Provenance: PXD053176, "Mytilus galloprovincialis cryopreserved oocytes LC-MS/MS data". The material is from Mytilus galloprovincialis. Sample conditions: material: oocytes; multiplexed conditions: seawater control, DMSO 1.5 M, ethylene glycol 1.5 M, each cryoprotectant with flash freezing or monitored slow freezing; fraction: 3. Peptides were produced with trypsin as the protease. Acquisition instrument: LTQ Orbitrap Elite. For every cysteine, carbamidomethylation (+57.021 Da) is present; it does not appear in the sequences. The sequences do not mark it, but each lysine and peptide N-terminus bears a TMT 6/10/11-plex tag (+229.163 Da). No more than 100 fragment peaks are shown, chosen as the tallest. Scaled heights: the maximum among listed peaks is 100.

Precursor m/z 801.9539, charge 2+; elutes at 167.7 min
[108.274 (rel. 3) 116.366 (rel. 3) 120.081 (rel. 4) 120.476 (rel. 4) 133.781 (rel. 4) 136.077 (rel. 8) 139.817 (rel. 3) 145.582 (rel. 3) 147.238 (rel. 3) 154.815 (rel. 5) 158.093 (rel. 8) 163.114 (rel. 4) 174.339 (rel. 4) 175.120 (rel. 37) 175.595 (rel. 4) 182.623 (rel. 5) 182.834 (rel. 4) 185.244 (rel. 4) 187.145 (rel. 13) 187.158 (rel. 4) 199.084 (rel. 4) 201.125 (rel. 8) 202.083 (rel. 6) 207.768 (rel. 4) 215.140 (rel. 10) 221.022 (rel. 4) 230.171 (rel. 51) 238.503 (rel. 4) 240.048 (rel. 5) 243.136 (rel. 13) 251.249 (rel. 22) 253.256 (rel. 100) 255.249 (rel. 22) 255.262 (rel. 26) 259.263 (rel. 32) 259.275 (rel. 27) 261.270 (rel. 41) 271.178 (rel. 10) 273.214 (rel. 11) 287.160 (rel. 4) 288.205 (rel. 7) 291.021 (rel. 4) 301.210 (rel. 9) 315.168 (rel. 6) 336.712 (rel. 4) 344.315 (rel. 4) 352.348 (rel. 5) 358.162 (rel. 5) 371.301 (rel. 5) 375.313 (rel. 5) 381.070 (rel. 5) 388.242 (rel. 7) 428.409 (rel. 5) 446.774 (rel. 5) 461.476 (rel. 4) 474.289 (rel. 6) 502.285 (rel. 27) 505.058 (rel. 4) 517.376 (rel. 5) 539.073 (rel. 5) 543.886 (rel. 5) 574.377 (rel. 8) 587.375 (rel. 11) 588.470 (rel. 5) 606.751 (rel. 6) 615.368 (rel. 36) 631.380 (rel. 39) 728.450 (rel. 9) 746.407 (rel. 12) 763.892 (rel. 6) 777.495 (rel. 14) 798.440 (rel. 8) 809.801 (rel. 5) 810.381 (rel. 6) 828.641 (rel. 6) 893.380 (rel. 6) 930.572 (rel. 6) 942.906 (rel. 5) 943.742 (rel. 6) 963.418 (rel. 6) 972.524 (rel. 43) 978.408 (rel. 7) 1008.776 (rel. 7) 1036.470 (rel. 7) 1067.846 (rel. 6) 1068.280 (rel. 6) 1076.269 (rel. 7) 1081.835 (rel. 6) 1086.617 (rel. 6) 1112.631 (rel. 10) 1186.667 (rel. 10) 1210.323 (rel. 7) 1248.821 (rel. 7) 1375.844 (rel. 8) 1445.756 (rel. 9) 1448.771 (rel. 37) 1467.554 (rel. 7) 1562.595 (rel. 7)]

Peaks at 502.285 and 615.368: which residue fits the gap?
The residue mass of leucine or isoleucine (L/I) is 113.084, which matches the gap of 113.083.

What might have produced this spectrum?
- ASNILEDLETLR | 90%

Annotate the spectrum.
158.093 (y1-NH3+), 175.120 (y1+), 230.171 (intact tag), 271.178 (y2-NH3+), 273.214 (a1+), 288.205 (y2+), 301.210 (b1+), 315.168 (int. SNI), 358.162 (int. LED), 388.242 (b2+), 474.289 (a3+), 502.285 (b3+), 587.375 (a4+), 615.368 (b4+), 631.380 (y5+), 728.450 (b5+), 746.407 (y6+), 972.524 (b7+)

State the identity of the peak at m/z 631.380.
You are looking at y5+ at m/z 631.380, which corresponds to the last 5 residues (LETLR), charge 1+.

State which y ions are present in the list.
y1, y2, y5 and y6.

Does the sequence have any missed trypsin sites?
None.